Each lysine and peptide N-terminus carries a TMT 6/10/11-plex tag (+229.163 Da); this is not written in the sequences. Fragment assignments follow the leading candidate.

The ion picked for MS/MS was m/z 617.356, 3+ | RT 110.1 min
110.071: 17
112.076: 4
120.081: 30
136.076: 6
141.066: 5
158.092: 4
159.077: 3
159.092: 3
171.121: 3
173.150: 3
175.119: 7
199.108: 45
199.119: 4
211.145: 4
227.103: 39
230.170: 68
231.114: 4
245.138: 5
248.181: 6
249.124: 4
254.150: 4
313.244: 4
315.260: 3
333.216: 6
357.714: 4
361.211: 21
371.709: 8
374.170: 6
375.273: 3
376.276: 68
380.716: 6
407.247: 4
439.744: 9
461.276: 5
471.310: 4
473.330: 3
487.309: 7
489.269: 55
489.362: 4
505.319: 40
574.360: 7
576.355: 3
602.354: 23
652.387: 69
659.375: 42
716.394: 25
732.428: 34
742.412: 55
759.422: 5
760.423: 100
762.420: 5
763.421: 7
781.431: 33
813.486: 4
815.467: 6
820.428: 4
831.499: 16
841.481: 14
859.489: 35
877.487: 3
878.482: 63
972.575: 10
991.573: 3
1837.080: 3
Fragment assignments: y1 +K at 376.276, y2 +E at 505.319, y3 +F at 652.387, y4 +E at 781.431, y5 +P at 878.482, y5 2+ at 439.744, y6 +L at 991.573, b1 +M at 361.211, b2 +Q at 489.269, b3 +L at 602.354, b4 +G at 659.375, b5 +T at 760.423, b6 +V at 859.489, b7 +L at 972.575, y2-H2O at 487.309, y4-H2O at 763.421, b5-H2O at 742.412, b6-H2O at 841.481, a1 at 333.216, a2 at 461.276, a3 at 574.360, a5 at 732.428, a6 at 831.499, internal-GT-H2O at 141.066, internal-GT at 159.077, internal-PE-CO at 199.108, internal-LP at 211.145, internal-PE at 227.103, internal-PEF at 374.170, immonium F at 120.081, cleaved tag at 230.170
Peptide call: MQLGTVLPEFEK
Probability: 99%
Molecular formula: C79[13C]8H142N16[15N]2O23S
Matched intensity: 84%
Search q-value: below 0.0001
From protein: Solute carrier family 25 member 16 (SLC25A16, P16260)
Location: 268-279
Species: Homo sapiens
Measured neutral mass: 1849.046 Da
Order not shown by the fragments: none

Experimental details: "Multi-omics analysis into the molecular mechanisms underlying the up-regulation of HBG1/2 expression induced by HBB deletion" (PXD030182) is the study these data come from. Derived from Homo sapiens. Sample conditions: strain: HUDEP2; material: cells; mixed conditions: wild type and HBB knockout. The proteins had been digested by trypsin. Setup: LTQ Orbitrap, HCD.